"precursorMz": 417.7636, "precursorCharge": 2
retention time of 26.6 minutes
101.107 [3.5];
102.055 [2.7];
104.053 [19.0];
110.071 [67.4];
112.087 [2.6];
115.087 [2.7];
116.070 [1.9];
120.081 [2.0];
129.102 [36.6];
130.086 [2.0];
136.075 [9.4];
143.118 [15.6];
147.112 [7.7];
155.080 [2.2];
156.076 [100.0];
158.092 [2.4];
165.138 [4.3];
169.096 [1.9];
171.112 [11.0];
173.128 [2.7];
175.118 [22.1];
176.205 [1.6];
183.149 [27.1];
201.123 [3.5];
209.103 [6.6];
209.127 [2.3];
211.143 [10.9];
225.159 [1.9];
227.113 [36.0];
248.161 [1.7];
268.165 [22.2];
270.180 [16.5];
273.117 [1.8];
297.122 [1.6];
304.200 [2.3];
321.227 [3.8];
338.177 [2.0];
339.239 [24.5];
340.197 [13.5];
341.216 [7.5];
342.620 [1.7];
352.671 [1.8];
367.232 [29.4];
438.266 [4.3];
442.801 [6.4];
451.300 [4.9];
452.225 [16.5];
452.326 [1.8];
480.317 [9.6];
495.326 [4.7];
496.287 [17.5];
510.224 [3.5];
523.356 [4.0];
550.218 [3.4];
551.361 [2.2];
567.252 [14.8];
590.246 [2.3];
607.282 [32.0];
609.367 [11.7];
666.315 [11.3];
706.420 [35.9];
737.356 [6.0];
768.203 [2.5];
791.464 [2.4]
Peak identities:
- 156.076: y1
- 227.113: y2
- 340.197: y3
- 496.287: y5
- 609.367: y6
- 706.420: y7
- 339.239: b3
- 495.326: b5
- 209.103: y2-18
- 209.127: b2-17
- 321.227: b3-18
- 101.107: a1
- 143.118: internal LG-28
- 171.112: internal LG
- 183.149: internal PL-28
- 211.143: internal PL
- 268.165: internal PLG
- 270.180: internal LGV
- 341.216: internal GVIA
- 367.232: internal PLGV
- 480.317: internal PLGVI
- 110.071: imm H
Top hit: KPLGVIAH (confidence 99%)
Molecular formula: C39H67N11O9
Calculated mass: 833.5123 Da
Error: +0.4 ppm
Backbone bonds with an ion: 6 of 7
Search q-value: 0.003
Protein: Protein-glutamate methylesterase/protein-glutamine glutaminase (cheB, A0AA87NU91)
Observed mass: 833.513 Da
Peptide ends: one end was not made by the enzyme

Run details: The digesting enzyme was trypsin. Instrument of acquisition: Q Exactive.